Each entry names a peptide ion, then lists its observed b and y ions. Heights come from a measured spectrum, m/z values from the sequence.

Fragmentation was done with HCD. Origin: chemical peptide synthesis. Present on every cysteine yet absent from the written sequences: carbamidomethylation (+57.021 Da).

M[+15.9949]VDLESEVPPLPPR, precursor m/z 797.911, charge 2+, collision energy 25
175.119	2	y1
247.111	10	b2
272.172	2	y2
362.138	16	b3
369.224	57	y3
475.222	10	b4
579.361	4	y5
604.265	13	b5
676.414	100	y6
691.297	3	b6
775.482	12	y7
820.339	13	b7
904.525	7	y8
919.408	32	b8
991.557	26	y9
1120.600	17	y10
1226.597	10	b11
1233.684	7	y11
1348.711	16	y12

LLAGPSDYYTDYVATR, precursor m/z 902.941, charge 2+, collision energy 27
175.119	5	y1
227.175	45	b2
276.167	7	y2
298.213	12	b3
347.204	24	y3
355.234	7	b4
446.272	12	y4
609.336	20	y5
654.346	4	b7
724.362	18	y6
725.828	100	y12^2
754.339	81	y13^2
789.857	72	y14^2
817.409	4	b8
825.410	49	y7
846.399	17	y15^2
980.472	2	b9
988.473	74	y8
1081.520	1	b10
1151.537	53	y9
1196.547	2	b11
1266.564	32	y10
1353.596	23	y11
1359.610	2	b12
1450.649	53	y12
1458.679	2	b13
1507.670	45	y13
1578.707	43	y14

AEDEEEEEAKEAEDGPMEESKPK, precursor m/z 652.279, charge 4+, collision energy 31
147.113	28	y1
201.087	100	b2
244.166	72	y2
316.114	20	b3
372.261	8	y3
459.293	24	y4
473.239	66	y8^2
501.750	66	y9^2
549.263	8	y15^3
559.263	26	y10^2
588.335	54	y5
592.277	8	y16^3
635.291	8	y17^3
659.303	10	y12^2
717.378	70	y6
723.824	10	y13^2
764.334	12	y20^3
787.872	24	y14^2
802.676	48	y21^3
823.391	34	y15^2
848.418	38	y7
887.912	30	y16^2
945.471	38	y8
952.433	52	y17^2
1002.492	34	y9
1016.954	38	y18^2
1081.476	26	y19^2
1117.519	18	y10
1145.997	8	y20^2
1246.562	10	y11
1317.599	12	y12
1446.642	10	y13

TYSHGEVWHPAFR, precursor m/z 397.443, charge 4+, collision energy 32
175.119	8	y1
245.642	25	y4^2
314.172	8	y5^2
322.187	7	y2
393.224	17	y3
407.211	2	y6^2
412.540	13	y10^3
441.551	7	y11^3
456.746	2	y7^2
490.277	100	y4
495.906	2	y12^3
549.778	10	y9^2
618.307	3	y10^2
627.336	14	y5
675.273	1	b6
813.415	6	y6
912.484	2	y7
1098.548	3	y9

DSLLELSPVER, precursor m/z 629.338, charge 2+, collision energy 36
175.119	24	y1
203.066	16	b2
304.162	3	y2
316.150	30	b3
403.230	1	y3
429.234	6	b4
500.283	33	y4
558.277	3	b5
587.315	62	y5
700.399	75	y6
829.441	100	y7
942.525	55	y8
1055.609	4	y9

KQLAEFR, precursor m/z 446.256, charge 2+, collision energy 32
175.119	12	y1
257.161	7	b2
322.187	43	y2
370.245	3	b3
441.282	1	b4
451.230	7	y3
522.267	34	y4
570.325	2	b5
635.351	100	y5
763.410	78	y6

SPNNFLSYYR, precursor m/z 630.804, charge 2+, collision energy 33
175.119	20	y1
185.092	24	b2
299.135	8	b3
338.182	14	y2
413.178	15	b4
501.246	21	y3
560.246	12	b5
587.288	29	y9^2
588.278	97	y4
673.330	2	b6
701.362	100	y5
848.430	56	y6
962.473	53	y7
1076.516	53	y8
1086.489	1	b9
1173.569	2	y9

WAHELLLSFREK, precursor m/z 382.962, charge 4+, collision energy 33
147.113	6	y1
276.155	2	y2
290.166	4	y4^2
333.682	20	y5^2
390.224	14	y6^2
395.183	6	b3
424.575	6	y10^3
432.257	10	y3
446.766	4	y7^2
448.254	3	y11^3
503.308	1	y8^2
524.225	3	b4
567.830	1	y9^2
579.325	26	y4
636.359	2	y10^2
637.309	2	b5
666.357	100	y5
779.441	29	y6
892.525	6	y7